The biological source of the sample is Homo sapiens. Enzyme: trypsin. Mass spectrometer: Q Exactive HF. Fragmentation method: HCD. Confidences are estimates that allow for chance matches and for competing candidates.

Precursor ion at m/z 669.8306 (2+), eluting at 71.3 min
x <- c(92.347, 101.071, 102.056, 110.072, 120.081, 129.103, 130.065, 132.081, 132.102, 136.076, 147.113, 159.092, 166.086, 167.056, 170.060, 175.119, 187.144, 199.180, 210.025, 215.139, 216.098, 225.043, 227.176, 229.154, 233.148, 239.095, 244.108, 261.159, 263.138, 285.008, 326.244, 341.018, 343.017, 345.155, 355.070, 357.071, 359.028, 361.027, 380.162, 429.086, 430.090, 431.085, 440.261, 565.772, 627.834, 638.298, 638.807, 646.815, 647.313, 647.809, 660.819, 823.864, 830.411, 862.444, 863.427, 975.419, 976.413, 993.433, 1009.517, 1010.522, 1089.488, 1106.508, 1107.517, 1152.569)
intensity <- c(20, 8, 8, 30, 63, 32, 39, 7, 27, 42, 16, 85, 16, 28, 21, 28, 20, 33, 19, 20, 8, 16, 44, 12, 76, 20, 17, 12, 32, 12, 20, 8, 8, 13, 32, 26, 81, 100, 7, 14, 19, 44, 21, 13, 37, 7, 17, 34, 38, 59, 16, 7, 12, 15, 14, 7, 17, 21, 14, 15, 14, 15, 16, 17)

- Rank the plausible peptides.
  WGTDEEKFITI
Estimated confidence: very strong, 99%

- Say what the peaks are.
  132.102 y1; 233.148 y2; 1152.569 y10; 244.108 b2; 345.155 b3; 993.433 b8; 1106.508 b9; 215.139 y2-H2O; 862.444 y7-NH3; 975.419 b8-H2O; 976.413 b8-NH3; 1089.488 b9-NH3; 660.819 precursor-H2O++; 102.056 Imm-E; 120.081 Imm-F; 159.092 Imm-W; 1107.517 b9 iso1

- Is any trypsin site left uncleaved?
  1 in total, after K7.

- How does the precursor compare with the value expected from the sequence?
  Taking 669.8324 as the calculated m/z, the error equals -2.8 ppm.

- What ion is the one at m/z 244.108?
  At m/z 244.108: b2, corresponding to the first 2 residues (WG), charge 1+.